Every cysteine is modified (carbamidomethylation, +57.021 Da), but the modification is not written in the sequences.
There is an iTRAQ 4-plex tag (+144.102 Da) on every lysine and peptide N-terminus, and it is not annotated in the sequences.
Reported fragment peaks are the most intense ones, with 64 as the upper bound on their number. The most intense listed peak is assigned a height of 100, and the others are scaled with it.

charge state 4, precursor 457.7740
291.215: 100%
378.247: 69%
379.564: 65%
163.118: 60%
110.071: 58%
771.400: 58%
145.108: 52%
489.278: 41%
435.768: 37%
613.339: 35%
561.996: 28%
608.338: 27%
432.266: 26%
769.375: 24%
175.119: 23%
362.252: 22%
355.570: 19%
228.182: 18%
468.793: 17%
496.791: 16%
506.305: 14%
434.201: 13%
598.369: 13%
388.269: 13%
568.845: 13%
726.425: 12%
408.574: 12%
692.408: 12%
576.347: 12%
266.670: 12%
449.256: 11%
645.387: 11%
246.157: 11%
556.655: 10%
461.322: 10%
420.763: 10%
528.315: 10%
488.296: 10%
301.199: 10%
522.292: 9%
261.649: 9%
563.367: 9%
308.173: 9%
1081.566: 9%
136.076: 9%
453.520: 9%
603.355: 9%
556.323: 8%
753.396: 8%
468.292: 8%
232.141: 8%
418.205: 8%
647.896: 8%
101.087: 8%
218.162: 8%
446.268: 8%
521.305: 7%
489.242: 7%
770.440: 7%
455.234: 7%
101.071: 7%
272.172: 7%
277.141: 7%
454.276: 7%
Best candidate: THRPLKDSVQSK - 0.99
Modified residues: only the fixed ones
Chemical formula: C71[13C]9H138N23[15N]3O22
Theoretical neutral mass: 1827.0692 Da
Explained intensity: 45%
Protein match: Thioredoxin domain-containing protein 2 (Txndc2, Q6P902)
Residues: 308-319
Precursor neutral mass: 1827.067 Da
Residues whose order the peaks leave open: H2-R3, P4-D7
What each peak is:
y1 291.215
y2 378.247
b7^3+ 379.564
imm H 110.071
whole tag 145.108
y3-NH3 489.278
y3 506.305
int. PLKD 598.369
b7^2+ 568.845
b8^3+ 408.574
y5 692.408
y9^2+ 645.387
b1 246.157
y11^3+ 528.315
y3-H2O 488.296
b3-NH3 522.292
b3-NH3^2+ 261.649
p-NH3^4+ 453.520
b8-H2O^2+ 603.355
a1 218.162
b3-H2O 521.305
imm Q 101.071

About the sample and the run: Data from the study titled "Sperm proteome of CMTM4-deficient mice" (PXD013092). Organism of origin: Mus musculus. Conditions of this sample: material: sperm; itraq mix: Cmtm4 knockout and wild type. Proteins were digested with trypsin. Recorded on Q Exactive.